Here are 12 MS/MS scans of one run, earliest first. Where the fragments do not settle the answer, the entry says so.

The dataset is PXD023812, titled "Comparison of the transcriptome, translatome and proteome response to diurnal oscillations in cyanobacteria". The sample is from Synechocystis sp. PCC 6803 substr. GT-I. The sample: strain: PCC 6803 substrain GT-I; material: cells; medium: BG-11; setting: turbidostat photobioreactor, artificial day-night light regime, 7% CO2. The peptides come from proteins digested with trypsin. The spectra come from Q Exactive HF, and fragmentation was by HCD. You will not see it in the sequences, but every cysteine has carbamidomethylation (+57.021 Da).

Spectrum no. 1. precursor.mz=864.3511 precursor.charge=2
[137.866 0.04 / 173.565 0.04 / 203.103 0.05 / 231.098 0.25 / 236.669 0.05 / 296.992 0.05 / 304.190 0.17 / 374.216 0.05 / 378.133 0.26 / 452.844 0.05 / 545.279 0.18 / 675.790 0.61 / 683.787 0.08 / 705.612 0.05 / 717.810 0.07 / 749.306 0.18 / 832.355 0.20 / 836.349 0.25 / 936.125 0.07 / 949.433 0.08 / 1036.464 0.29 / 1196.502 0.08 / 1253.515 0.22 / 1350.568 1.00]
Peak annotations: y3 +QAR at 374.216 | y5 +GN at 545.279 | y7 +CM at 836.349 | y8 +L at 949.433 | y9 +S at 1036.464 | y10 +C at 1196.502 | y11 +G at 1253.515 | y12 +P at 1350.568 | y12++ at 675.790 | y13++ +M(ox) at 749.306 | b2 +TE at 231.098 | b3 +M(ox) at 378.133 | a2 at 203.103 | precursor-CH4SO++ at 832.355
Interpretation: TEM(ox)PGCSLCMGNQAR
Conf.: firm, 99%

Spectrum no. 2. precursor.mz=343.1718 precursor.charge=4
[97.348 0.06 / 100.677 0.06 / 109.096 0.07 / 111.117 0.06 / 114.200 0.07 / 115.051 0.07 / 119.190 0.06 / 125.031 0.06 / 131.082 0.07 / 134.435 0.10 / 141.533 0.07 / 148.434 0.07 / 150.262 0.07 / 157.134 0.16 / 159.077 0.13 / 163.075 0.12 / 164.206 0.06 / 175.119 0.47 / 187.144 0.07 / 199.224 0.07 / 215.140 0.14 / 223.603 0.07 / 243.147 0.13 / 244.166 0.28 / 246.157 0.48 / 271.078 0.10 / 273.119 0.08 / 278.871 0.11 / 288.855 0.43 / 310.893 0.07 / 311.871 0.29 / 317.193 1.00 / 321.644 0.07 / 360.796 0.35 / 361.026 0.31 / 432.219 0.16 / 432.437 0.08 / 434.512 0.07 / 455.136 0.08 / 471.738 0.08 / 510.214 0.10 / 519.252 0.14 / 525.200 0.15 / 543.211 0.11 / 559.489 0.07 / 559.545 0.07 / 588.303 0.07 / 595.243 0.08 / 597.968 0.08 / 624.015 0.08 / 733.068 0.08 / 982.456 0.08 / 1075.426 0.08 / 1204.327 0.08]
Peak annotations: no ion series assigned
Interpretation: unassigned

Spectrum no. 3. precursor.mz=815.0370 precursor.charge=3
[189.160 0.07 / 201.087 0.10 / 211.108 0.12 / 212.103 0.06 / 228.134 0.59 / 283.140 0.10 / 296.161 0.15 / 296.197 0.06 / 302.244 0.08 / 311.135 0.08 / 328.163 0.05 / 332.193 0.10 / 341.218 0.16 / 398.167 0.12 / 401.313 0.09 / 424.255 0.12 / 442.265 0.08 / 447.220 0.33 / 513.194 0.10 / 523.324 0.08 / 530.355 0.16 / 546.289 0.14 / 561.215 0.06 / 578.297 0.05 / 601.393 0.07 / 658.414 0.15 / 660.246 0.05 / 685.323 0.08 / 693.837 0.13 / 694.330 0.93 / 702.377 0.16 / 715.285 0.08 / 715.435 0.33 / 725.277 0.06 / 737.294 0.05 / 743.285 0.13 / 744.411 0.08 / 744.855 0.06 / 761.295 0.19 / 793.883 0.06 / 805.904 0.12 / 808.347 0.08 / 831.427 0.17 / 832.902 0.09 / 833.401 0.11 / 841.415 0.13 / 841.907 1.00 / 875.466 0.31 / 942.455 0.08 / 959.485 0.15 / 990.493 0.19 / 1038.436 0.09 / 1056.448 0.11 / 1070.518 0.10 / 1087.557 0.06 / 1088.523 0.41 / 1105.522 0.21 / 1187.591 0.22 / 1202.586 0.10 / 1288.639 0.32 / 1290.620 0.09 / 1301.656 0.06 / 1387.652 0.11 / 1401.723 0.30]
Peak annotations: no ion series assigned
Interpretation: no confident match

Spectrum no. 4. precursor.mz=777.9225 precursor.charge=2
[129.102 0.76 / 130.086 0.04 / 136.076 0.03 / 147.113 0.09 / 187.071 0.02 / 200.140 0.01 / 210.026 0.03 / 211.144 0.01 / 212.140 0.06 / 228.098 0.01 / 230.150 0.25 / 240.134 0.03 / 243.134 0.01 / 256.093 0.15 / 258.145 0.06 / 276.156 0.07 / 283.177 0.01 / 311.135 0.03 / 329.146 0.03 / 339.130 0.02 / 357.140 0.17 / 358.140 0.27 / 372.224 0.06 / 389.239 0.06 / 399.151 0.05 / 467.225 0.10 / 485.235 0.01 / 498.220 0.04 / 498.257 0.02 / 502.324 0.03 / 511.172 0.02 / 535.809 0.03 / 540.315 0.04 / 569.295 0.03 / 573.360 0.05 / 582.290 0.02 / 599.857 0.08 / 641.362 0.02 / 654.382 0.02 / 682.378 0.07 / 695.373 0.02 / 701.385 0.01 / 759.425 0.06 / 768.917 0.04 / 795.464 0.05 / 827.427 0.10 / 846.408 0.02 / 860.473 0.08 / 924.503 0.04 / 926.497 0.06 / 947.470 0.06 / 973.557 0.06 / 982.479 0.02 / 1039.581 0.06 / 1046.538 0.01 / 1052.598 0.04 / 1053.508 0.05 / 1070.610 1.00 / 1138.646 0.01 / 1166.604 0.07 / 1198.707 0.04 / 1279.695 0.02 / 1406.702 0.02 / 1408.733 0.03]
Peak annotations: no ion series assigned
Interpretation: unknown

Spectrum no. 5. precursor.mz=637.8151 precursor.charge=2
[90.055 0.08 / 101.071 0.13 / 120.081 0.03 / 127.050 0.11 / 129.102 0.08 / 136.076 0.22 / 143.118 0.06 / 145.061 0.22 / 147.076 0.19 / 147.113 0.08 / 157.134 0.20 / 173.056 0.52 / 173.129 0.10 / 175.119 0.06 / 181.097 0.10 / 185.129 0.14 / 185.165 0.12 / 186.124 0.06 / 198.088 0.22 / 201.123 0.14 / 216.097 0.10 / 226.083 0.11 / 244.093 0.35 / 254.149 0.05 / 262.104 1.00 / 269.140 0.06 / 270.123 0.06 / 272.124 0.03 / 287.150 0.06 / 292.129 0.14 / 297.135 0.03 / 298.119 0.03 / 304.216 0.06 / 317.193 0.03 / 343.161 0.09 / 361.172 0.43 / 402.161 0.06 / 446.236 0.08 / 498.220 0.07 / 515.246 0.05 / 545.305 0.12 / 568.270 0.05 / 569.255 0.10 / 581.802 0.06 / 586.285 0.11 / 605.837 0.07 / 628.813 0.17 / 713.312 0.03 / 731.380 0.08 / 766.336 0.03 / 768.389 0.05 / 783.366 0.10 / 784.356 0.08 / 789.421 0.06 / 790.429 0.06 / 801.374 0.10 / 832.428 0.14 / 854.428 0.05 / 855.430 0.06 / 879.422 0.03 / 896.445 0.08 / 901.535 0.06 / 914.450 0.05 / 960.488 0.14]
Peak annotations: y1 +R at 175.119 | y3 +AA at 317.193 | y4 +E at 446.236 | y5 +V at 545.305 | y6 +W at 731.380 | y7 +T at 832.428 | y8 +Q at 960.488 | b2-H2O at 297.135 | b2-NH3 at 298.119 | a1 at 101.071 | a2 at 287.150 | precursor-H2O++ at 628.813
Interpretation: QWQTWVEAAR
Conf.: good, 90%

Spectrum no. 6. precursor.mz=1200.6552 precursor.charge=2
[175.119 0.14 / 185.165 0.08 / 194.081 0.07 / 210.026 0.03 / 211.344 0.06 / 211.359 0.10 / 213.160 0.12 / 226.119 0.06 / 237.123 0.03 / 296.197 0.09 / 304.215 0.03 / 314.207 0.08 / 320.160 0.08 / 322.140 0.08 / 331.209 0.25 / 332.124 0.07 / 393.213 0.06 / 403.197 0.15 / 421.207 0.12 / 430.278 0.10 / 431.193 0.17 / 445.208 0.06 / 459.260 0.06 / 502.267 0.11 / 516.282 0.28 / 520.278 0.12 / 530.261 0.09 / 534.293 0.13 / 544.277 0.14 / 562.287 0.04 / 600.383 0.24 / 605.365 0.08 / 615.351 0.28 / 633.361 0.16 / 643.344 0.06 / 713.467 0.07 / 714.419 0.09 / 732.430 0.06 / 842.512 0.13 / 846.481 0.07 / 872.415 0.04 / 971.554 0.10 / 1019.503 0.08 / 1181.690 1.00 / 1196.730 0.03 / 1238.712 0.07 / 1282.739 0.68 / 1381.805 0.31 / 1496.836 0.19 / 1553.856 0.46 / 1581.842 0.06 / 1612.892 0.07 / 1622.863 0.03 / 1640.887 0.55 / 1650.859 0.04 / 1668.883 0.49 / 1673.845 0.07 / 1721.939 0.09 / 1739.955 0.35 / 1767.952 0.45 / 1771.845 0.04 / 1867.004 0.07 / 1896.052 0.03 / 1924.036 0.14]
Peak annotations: no ion series assigned
Interpretation: unknown

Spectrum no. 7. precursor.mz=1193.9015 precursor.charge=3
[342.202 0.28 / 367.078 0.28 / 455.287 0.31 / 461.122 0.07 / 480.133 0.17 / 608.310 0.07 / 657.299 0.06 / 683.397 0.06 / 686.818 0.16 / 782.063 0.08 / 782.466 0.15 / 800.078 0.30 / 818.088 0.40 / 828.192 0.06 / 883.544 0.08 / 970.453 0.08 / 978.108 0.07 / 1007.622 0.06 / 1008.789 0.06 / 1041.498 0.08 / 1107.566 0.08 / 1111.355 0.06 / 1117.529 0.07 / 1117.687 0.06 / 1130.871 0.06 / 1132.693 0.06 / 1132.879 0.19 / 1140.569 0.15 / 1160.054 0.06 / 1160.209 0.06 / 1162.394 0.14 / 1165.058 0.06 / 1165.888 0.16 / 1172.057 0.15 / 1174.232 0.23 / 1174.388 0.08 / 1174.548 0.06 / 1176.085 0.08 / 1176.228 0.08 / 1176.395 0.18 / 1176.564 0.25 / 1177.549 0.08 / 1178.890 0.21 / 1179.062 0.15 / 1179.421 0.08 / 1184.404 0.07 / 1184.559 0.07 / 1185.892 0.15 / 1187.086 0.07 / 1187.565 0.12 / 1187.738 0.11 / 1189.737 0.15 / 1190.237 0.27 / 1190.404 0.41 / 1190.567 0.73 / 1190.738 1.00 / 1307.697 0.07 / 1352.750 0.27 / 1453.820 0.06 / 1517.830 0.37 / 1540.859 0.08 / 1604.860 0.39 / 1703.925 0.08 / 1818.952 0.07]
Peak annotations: no ion series assigned
Interpretation: no confident match

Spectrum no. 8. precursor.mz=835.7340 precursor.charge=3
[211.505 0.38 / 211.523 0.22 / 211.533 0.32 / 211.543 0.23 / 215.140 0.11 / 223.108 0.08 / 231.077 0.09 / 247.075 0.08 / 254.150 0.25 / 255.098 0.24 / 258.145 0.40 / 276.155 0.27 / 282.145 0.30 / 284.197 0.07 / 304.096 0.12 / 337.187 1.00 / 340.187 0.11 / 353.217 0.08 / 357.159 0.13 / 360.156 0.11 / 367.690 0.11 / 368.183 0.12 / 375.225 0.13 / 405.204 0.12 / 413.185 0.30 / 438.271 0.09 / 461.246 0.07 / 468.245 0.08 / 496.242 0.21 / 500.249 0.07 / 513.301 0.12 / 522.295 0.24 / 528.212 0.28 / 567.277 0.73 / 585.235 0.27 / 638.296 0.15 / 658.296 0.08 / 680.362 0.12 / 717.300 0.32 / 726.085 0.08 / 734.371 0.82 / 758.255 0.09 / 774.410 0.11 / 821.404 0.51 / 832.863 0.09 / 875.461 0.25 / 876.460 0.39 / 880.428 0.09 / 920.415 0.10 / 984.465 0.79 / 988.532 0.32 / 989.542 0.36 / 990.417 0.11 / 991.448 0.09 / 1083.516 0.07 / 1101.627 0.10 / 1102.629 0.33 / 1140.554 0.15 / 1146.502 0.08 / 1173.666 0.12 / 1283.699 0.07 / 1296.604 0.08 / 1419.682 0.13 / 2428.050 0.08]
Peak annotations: no ion series assigned
Interpretation: none found

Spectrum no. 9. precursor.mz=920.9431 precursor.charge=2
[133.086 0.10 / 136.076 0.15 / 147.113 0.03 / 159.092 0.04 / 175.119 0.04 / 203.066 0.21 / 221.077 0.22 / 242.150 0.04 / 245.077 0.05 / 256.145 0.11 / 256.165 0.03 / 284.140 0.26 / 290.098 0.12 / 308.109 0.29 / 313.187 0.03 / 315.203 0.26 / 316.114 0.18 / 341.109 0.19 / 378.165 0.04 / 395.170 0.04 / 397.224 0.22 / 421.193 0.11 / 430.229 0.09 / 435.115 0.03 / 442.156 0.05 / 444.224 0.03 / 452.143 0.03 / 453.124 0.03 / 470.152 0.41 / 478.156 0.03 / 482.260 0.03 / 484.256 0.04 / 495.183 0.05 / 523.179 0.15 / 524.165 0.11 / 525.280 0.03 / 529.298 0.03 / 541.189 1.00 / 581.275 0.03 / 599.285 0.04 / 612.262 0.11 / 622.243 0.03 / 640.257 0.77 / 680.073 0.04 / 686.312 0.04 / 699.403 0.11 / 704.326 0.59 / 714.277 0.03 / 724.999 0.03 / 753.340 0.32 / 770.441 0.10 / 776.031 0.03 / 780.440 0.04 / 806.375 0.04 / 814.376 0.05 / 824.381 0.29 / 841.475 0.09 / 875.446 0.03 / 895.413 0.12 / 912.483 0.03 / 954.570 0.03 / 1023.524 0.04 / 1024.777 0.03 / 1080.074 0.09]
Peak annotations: no ion series assigned
Interpretation: unassigned
Some peaks fit a peptide that may have been co-isolated: EFNVGYNAASLEYVDMLAAGIVDPAK, 3+, precursor 919.79. Ions: y1 at 147.113 | y3 at 315.203 | y4 at 430.229 | y5 at 529.298 | y7 at 699.403 | y8 at 770.441 | y9 at 841.475

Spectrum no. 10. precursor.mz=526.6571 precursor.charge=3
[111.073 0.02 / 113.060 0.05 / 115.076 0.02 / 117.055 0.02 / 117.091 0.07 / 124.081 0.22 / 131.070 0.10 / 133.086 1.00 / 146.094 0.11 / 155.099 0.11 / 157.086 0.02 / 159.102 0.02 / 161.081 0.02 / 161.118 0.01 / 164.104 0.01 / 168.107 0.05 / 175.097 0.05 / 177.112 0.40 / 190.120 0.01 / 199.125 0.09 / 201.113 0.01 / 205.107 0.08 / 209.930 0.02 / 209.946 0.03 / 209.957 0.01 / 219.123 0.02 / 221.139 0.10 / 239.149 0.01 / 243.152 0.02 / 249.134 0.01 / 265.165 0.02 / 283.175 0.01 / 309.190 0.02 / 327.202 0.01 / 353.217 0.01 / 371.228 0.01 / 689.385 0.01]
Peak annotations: no ion series assigned
Interpretation: unidentified

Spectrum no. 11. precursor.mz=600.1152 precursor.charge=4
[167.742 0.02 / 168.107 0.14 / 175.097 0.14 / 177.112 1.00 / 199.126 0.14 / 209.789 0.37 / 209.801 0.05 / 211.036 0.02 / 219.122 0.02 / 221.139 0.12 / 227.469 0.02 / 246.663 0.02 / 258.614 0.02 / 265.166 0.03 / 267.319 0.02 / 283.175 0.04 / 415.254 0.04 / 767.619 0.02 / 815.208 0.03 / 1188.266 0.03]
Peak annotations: no ion series assigned
Interpretation: not identified

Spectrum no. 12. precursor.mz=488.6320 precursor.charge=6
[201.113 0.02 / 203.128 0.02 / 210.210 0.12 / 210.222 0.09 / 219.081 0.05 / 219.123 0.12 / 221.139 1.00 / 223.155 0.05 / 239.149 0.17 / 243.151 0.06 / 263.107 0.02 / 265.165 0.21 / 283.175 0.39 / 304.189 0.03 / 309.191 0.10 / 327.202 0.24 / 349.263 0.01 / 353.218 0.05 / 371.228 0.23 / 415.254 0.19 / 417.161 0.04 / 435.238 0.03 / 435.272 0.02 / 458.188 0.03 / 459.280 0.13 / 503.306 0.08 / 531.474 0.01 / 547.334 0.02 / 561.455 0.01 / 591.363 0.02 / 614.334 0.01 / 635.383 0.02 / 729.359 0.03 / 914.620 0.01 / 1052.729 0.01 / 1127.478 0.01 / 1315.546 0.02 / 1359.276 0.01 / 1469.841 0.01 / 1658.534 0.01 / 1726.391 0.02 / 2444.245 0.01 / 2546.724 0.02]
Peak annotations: no ion series assigned
Interpretation: unknown